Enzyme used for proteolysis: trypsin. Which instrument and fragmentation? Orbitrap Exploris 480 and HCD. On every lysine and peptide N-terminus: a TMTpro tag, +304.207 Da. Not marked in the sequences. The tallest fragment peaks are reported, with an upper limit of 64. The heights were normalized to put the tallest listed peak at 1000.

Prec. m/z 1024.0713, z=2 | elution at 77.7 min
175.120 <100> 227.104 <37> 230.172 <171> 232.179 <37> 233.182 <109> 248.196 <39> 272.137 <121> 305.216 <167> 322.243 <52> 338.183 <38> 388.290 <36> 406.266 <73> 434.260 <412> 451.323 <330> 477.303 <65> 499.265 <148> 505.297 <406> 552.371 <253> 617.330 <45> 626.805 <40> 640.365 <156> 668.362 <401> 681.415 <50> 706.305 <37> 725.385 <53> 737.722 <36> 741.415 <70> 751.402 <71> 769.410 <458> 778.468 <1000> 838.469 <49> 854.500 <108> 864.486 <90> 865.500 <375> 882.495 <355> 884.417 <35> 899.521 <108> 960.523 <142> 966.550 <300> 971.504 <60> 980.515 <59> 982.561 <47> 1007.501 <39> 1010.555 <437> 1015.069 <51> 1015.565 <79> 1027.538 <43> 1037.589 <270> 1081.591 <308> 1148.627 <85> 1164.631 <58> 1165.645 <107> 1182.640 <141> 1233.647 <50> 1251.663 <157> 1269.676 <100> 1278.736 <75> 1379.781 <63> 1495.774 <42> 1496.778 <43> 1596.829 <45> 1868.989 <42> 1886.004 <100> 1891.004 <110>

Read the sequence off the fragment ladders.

Charge 2+ and m/z 1024.0713 put the neutral mass of the precursor at 2046.128 Da.

y series (read from the C-terminus; start 19.018, water plus a proton):
y1 451.323: +432.305 = K(+304.21)
y2 552.371: +101.048 = T
y3 681.415: +129.044 = E
y4 778.468: +97.053 = P
y5 865.500: +87.032 = S
y6 966.550: +101.050 = T
y7 1037.589: +71.039 = A
y8 1165.645: +128.056 = Q
y9 1278.736: +113.091 = L/I
y10 1379.781: +101.045 = T
MH+ - last y ion: 667.35 = a stretch that the mass alone does not identify

b ladder, read from the N-terminal end, beginning with a proton (1.007):
b1 434.260: +433.253 = E with the terminal +304.21
b2 505.297: +71.037 = A
b3 668.362: +163.065 = Y
b4 769.410: +101.048 = T
b5 882.495: +113.085 = L/I
b6 1010.555: +128.060 = Q
b7 1081.591: +71.036 = A
b8 1182.640: +101.049 = T
b9 1269.676: +87.036 = S
b11 1495.774: +226.098 = possibly E + P (order not shown)
b12 1596.829: +101.055 = T
Beyond the last b ion, up to the whole peptide (MH+, less water): 432.30 = K(+304.21)

Matched to EAYTLQATSPETK, 2046.113 Da calc. The mass differences alone cannot distinguish L from I.

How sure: firm, 99%
Peak annotations:
* 451.32 = y1 +K
* 552.37 = y2 +T
* 681.42 = y3 +E
* 778.47 = y4 +P
* 865.50 = y5 +S
* 966.55 = y6 +T
* 1037.59 = y7 +A
* 1165.65 = y8 +Q
* 1278.74 = y9 +L
* 1379.78 = y10 +T
* 434.26 = b1 +E
* 505.30 = b2 +A
* 668.36 = b3 +Y
* 769.41 = b4 +T
* 882.50 = b5 +L
* 1010.56 = b6 +Q
* 1081.59 = b7 +A
* 1182.64 = b8 +T
* 1269.68 = b9 +S
* 1495.77 = b11 +PE
* 1596.83 = b12 +T
* 1148.63 = y8-NH3
* 751.40 = b4-H2O
* 864.49 = b5-H2O
* 1164.63 = b8-H2O
* 1251.66 = b9-H2O
* 406.27 = a1
* 477.30 = a2
* 640.37 = a3
* 741.42 = a4
* 854.50 = a5
* 982.56 = a6
* 1015.07 = p-H2O++
* 1015.57 = p-NH3++
* 227.10 = int. PE
* 305.22 = tag ion
* 1496.78 = b11 isotope